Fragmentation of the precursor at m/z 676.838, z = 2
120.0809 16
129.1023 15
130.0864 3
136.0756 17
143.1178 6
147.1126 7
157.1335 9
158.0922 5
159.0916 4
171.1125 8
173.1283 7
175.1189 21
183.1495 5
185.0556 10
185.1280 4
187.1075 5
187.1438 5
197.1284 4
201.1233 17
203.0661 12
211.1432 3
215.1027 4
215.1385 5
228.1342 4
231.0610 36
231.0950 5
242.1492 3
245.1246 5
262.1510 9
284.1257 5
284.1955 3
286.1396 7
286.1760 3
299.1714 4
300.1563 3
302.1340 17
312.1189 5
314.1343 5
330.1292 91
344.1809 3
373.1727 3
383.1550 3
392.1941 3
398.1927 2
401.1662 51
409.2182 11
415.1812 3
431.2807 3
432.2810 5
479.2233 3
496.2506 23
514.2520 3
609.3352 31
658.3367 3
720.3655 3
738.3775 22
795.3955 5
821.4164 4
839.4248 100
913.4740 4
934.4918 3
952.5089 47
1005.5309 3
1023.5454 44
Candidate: DDVAITELSFSR, probability 0.99
Modified residues: none; Molecular formula: C58H93N15O22; Share of listed intensity explained: 86%; Protein's organism: Mus musculus; Observed mass: 1351.661 Da; Cleavage: one end was not made by the enzyme
What each peak is:
120.0809 16 imm. F
129.1023 15 none
130.0864 3 none
136.0756 17 none
143.1178 6 internal VA-CO
147.1126 7 none
157.1335 9 internal AI-CO
158.0922 5 y(1)-NH3
159.0916 4 none
171.1125 8 internal VA
173.1283 7 internal LS-CO
175.1189 21 y(1)
183.1495 5 none
185.0556 10 none
185.1280 4 internal AI
187.1075 5 internal DV-CO
187.1438 5 internal IT-CO
197.1284 4 internal IT-H2O
201.1233 17 internal LS
203.0661 12 a(2)
211.1432 3 none
215.1027 4 internal DV
215.1385 5 internal IT
228.1342 4 none
231.0610 36 b(2)
231.0950 5 internal TE
242.1492 3 none
245.1246 5 y(2)-NH3
262.1510 9 y(2)
284.1257 5 none
284.1955 3 internal VAI
286.1396 7 internal DVA
286.1760 3 internal AIT
299.1714 4 none
300.1563 3 none
302.1340 17 a(3)
312.1189 5 b(3)-H2O
314.1343 5 none
330.1292 91 b(3)
344.1809 3 internal ITE
373.1727 3 a(4)
383.1550 3 b(4)-H2O
392.1941 3 y(3)-NH3
398.1927 2 none
401.1662 51 b(4)
409.2182 11 y(3)
415.1812 3 none
431.2807 3 none
432.2810 5 none
479.2233 3 y(4)-NH3
496.2506 23 y(4)
514.2520 3 b(5)
609.3352 31 y(5)
658.3367 3 none
720.3655 3 y(6)-H2O
738.3775 22 y(6)
795.3955 5 none
821.4164 4 y(7)-H2O
839.4248 100 y(7)
913.4740 4 none
934.4918 3 y(8)-H2O
952.5089 47 y(8)
1005.5309 3 y(9)-H2O
1023.5454 44 y(9)

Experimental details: Taxon: Mus musculus. Sample conditions: material: kidney mitochondrial membranes; genotype: wild type; health: healthy; time: age 4-5 weeks. The digesting enzyme was trypsin. Measured on Q Exactive HF (HCD).